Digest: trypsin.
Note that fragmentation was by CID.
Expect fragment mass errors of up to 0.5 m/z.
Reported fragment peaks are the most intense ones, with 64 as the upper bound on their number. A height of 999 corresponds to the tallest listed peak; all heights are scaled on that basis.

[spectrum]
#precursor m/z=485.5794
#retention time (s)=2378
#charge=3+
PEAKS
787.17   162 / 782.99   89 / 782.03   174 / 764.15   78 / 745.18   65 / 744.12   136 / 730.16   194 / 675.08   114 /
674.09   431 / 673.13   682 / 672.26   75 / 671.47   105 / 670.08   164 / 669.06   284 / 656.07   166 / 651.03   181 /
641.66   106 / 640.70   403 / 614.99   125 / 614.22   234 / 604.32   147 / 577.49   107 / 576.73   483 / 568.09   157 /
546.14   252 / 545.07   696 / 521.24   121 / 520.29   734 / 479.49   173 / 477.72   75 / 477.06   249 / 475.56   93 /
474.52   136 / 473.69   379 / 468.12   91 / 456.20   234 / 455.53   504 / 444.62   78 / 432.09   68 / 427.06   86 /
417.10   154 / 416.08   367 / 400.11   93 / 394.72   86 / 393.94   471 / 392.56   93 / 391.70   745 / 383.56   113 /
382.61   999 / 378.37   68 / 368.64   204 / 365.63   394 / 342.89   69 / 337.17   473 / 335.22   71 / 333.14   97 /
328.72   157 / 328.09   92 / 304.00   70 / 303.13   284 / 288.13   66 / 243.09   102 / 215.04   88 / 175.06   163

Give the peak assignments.
| m/z | ion |
|---|---|
| 175.06 | y1 +R |
| 416.08 | y3 +LQ |
| 545.07 | y4 +E |
| 673.13 | y5 +Q |
| 337.17 | y5++ |
| 393.94 | y6++ +L |
| 444.62 | y7++ +T |
| 669.06 | b6 |
| 335.22 | b6++ |
| 391.70 | b7++ +L |
| 455.53 | b8++ +Q |
| 520.29 | b9++ +E |
| 576.73 | b10++ +L |
| 640.70 | b11++ +Q |
| 651.03 | b6-H2O |
| 764.15 | b7-H2O |
| 382.61 | b7-H2O++ |
| 479.49 | parent-H2O+++ |
| 546.14 | y4 13C |

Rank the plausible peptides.
DHSDITLQELQR [secure]

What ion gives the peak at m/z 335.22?
m/z 335.22 = b6++; the first 6 residues (DHSDIT), charge 2+.

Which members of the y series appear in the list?
y1, y3, y4, y5, y6 and y7.

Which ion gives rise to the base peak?
The identity of the m/z 382.61 peak is b7-H2O++: the first 7 residues (DHSDITL), charge 2+ after loss of water.